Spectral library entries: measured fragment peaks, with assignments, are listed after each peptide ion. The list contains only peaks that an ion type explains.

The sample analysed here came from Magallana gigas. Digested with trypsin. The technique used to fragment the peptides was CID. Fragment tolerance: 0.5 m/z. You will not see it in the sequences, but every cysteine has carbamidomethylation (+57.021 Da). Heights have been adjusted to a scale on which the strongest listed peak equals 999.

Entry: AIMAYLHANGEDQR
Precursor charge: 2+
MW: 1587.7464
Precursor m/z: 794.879
303.20 / 545 [y2] | 387.32 / 103 [b4] | 550.25 / 222 [b5] | 551.33 / 99 [b5 iso1] | 604.24 / 125 [y5] | 637.42 / 172 [y11^2+] |
663.22 / 153 [b6] | 702.99 / 431 [y12^2+] | 718.29 / 315 [y6] | 719.22 / 89 [y6 iso1] | 759.84 / 756 [y13^2+] | 772.27 / 197 [y7-NH3] |
785.71 / 388 [precursor-H2O^2+] | 789.39 / 77 [y7] | 800.42 / 87 [b7] | 871.38 / 215 [b8] | 872.38 / 129 [b8 iso1] | 909.49 / 71 [y8-NH3] |
926.37 / 999 [y8] | 927.37 / 375 [y8 iso1] | 985.42 / 105 [b9] | 1039.41 / 419 [y9] | 1040.42 / 182 [y9 iso1] | 1171.51 / 68 [b11] |
1202.51 / 181 [y10] | 1203.48 / 120 [y10 iso1] | 1286.51 / 632 [b12] | 1287.52 / 368 [b12 iso1]
How sure: very high

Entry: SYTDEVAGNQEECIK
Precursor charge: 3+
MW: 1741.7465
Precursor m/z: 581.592
223.07 / 104 [a2] | 420.35 / 90 [y3] | 460.87 / 157 [y7^2+] | 489.30 / 290 [y8^2+] | 524.76 / 999 [y9^2+] | 533.37 / 196 [b10^2+] |
574.18 / 208 [y10^2+] | 596.24 / 96 [b5] | 677.19 / 263 [b6-H2O] | 678.40 / 381 [y5] | 695.33 / 424 [b6] | 747.03 / 569 [y13^2+] |
766.22 / 163 [b7] | 799.01 / 183 [b14^2+]
How sure: very high